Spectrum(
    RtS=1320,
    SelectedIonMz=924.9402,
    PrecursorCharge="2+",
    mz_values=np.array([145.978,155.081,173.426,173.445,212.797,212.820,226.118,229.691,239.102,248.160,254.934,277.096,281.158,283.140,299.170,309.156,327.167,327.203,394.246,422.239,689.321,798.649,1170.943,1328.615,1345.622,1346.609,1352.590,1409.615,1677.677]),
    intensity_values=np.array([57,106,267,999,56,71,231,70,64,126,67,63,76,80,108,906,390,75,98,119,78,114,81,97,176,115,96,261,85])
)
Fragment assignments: 248.160 = y2 | 1352.590 = y12 | 1409.615 = y13 | 155.081 = b2 | 226.118 = b3 | 327.167 = b4 | 1345.622 = y13-CH4SO | 309.156 = b4-H2O | 422.239 = b5-H2O | 299.170 = a4
Putative peptide: [+26.0157]-AGATIGGANSEQM[+15.9949]EEITK (weak)
Precursor neutral mass: 1847.866 Da

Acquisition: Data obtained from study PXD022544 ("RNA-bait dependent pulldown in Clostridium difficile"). Sample organism: Clostridioides difficile 630. Experimental condition: strain: 630; material: cell lysate; extract: RNA-bait pull-down eluate (streptavidin beads). Peptides were produced with trypsin as the protease. Instrument: Orbitrap Fusion (fragmentation by HCD).